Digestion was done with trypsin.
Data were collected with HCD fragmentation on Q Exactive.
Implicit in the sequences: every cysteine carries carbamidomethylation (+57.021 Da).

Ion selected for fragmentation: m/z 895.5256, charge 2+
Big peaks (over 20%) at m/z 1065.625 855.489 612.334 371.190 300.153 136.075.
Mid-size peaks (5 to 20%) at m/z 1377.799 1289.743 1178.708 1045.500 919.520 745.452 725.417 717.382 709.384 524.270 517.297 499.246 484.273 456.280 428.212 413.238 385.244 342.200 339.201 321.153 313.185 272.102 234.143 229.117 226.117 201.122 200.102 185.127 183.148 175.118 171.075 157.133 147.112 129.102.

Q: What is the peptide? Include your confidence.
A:
1. AIDLAQLPIPQLEQLK [99%]

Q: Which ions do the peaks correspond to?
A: y1-H2O at 129.102; y1 at 147.112; a2 at 157.133; b2 at 185.127; internal AQ at 200.102; internal ID-CO at 201.122; internal PQ at 226.117; internal ID at 229.117; b3 at 300.153; internal LAQ at 313.185; internal QLP at 339.201; internal IDL at 342.200; internal QLE at 371.190; a4 at 385.244; b4 at 413.238; internal DLAQ at 428.212; a5 at 456.280; b5 at 484.273; internal QLEQ at 499.246; y4 at 517.297; b6 at 612.334; internal PQLEQL at 709.384; b7 at 725.417; y7 at 855.489; y9 at 1065.625; y10 at 1178.708; y11-NH3 at 1289.743; y12 at 1377.799